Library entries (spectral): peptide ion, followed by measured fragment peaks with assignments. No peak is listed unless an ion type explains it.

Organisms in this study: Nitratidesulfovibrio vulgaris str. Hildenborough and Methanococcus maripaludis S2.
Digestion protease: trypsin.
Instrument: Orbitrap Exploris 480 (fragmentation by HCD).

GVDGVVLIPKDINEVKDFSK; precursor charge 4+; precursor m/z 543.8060
129.103	100	a2+
147.113	7	y1+
157.098	21	b2+
185.166	4	internal VL-CO
213.161	10	internal VL
226.156	6	internal PK
244.129	6	a3+
256.167	4	internal GVV
272.125	29	b3+
371.194	9	internal VDGV
381.215	5	y3+
473.921	4	y12+++
496.241	5	y4+
582.336	4	y15+++
582.667	5	y15+++ isotope
624.341	5	y5+
661.850	5	y11++
662.353	5	y11++ isotope
701.371	5	y12-H2O++
701.872	7	y12-NH3++
710.380	75	y12++
723.405	6	y6+
766.924	16	y13++
823.464	12	y14++
872.998	11	y15++
873.501	13	y15++ isotope
966.487	5	y8+
1194.603	7	y10+
1419.754	8	y12+
Confidence in the match: 99%

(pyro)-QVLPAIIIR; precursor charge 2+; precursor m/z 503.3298
141.102	9	internal PA-CO
169.098	18	internal PA
175.119	6	y1+
183.112	4	a2+
211.109	2	b2+
271.177	2	y2-NH3+
282.181	7	internal LPA
288.203	8	y2+
296.199	1	a3+
324.194	4	b3+
341.735	82	y6++
395.267	3	internal LPAI
398.275	2	y7++
401.288	33	y3+
421.245	10	b4+
464.290	1	a5+
492.282	6	b5+
514.372	38	y4+
585.409	41	y5+
665.437	3	y6-NH3+
682.462	100	y6+
Confidence in the match: 99%